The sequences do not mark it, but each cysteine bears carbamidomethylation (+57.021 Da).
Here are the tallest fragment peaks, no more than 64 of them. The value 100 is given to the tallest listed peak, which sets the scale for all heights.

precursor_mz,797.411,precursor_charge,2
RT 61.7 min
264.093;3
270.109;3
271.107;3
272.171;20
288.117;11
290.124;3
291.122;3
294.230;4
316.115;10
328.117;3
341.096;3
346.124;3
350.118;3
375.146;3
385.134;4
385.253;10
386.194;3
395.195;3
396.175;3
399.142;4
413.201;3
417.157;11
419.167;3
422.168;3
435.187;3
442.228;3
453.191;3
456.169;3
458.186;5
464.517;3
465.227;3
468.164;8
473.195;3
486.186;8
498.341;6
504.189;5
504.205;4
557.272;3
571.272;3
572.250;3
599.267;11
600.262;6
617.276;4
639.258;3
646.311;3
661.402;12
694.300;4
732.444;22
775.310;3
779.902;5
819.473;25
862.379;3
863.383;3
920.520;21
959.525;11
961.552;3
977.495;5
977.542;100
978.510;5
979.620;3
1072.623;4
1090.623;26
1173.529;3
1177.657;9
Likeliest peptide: TGEESIGTSAYLLPR
Chance of being right: 99%
Chemical formula: C69H112N18O25
Monoisotopic mass: 1592.8046 Da
Cleavages seen: 11 of 14
Organism: Flavobacterium johnsoniae
Order not fixed by the main ion series: T1-E3, P14-R15
Peak assignments: 272.171 y2+; 385.253 y3+; 498.341 y4+; 661.402 y5+; 732.444 y6+; 819.473 y7+; 920.520 y8+; 977.542 y9+; 1090.623 y10+; 1177.657 y11+; 288.117 b3+; 417.157 b4+; 504.189 b5+; 617.276 b6+; 862.379 b9+; 959.525 y9-H2O+; 1072.623 y10-H2O+; 270.109 b3-H2O+; 486.186 b5-H2O+; 599.267 b6-H2O+; 316.115 internal GEE; 346.124 internal EES

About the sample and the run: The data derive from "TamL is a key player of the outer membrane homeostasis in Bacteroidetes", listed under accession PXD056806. The sample was obtained from Flavobacterium johnsoniae. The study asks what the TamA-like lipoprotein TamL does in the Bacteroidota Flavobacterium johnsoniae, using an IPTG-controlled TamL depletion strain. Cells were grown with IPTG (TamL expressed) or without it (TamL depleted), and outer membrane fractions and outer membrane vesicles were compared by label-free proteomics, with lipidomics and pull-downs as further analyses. The sample: medium: CYE medium. The protease here was trypsin. Note that the instrument was timsTOF Pro.